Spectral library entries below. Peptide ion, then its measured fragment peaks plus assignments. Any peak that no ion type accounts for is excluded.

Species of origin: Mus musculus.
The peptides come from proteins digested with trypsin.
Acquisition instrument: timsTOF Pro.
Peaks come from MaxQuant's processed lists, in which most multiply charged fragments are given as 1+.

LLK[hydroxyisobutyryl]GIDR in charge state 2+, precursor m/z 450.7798
199.18 = 2% a2
403.23 = 3% y3
413.31 = 2% a3
423.30 = 2% b3-H2O
460.25 = 42% y4
498.33 = 2% b4
674.38 = 100% y5
726.44 = 2% b6
769.46 = 1% y6-H2O
787.47 = 30% y6
900.55 = 61% p
ID confidence: probable

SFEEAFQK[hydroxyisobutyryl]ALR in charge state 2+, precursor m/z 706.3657
359.24 = 12% y3
364.15 = 6% b3
460.27 = 3% y7 2+
475.18 = 4% b4-H2O
493.20 = 9% b4
536.23 = 5% a5
546.21 = 4% b5-H2O
564.23 = 14% b5
573.37 = 10% y4
662.85 = 5% y10 2+
693.29 = 4% b6-H2O
701.43 = 35% y5
711.30 = 11% b6
848.50 = 34% y6
919.54 = 23% y7
1030.57 = 2% y8-H2O
1048.58 = 26% y8
1053.49 = 4% b8
1124.53 = 2% b9
1159.60 = 3% y9-H2O
1177.62 = 29% y9
1237.63 = 4% b10
1411.72 = 100% p
ID confidence: probable

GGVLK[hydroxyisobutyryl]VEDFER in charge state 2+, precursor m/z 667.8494
214.12 = 2% b3
299.21 = 1% a4
327.20 = 3% b4
451.23 = 3% y3
513.34 = 6% a5
523.32 = 3% b5-H2O
541.33 = 20% b5
566.26 = 17% y4
612.41 = 3% a6
622.39 = 2% b6-H2O
640.40 = 16% b6
678.28 = 2% y5-NH3
751.43 = 1% b7-H2O
769.44 = 9% b7
794.37 = 62% y6
990.49 = 1% y7-H2O
1008.50 = 40% y7
1031.54 = 4% b9
1104.56 = 1% y8-NH3
1121.58 = 29% y8
1160.57 = 1% b10
1220.65 = 4% y9
1334.69 = 100% p
ID confidence: probable